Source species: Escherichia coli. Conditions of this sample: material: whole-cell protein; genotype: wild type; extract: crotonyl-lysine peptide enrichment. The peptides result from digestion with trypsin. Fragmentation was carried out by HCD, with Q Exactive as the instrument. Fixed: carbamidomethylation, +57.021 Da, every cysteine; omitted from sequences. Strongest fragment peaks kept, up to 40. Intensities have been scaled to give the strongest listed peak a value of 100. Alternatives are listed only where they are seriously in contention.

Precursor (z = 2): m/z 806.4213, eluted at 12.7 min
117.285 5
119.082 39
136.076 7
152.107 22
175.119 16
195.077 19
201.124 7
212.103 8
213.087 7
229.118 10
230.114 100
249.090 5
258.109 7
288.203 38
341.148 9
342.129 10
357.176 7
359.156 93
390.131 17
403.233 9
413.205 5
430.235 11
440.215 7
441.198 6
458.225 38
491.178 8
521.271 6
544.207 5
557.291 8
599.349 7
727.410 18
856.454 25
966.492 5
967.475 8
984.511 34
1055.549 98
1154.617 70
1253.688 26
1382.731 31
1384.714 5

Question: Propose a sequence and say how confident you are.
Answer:
#1 TQEVVAQEQK(cr)DLR, probability 99%

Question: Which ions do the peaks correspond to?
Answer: y1 = 175.119; EV-CO internal = 201.124; b2-H2O = 212.103; b2-NH3 = 213.087; EV internal = 229.118; b2 = 230.114; QE internal = 258.109; y2 = 288.203; b3-H2O = 341.148; b3-NH3 = 342.129; QEV internal = 357.176; b3 = 359.156; y3 = 403.233; b4-H2O = 440.215; b4-NH3 = 441.198; b4 = 458.225; b5 = 557.291; y4 = 599.349; y5 = 727.410; y6 = 856.454; y7-H2O = 966.492; y7 = 984.511; y8 = 1055.549; y9 = 1154.617; y10 = 1253.688; y11 = 1382.731

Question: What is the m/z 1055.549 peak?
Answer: m/z: 1055.549 | Ion: y8 | Description: the last 8 residues (AQEQKDLR), charge 1+

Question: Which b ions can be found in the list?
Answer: b2, b3, b4 and b5.

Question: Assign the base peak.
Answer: The signal at m/z 230.114 is annotated b2: the first 2 residues (TQ), charge 1+.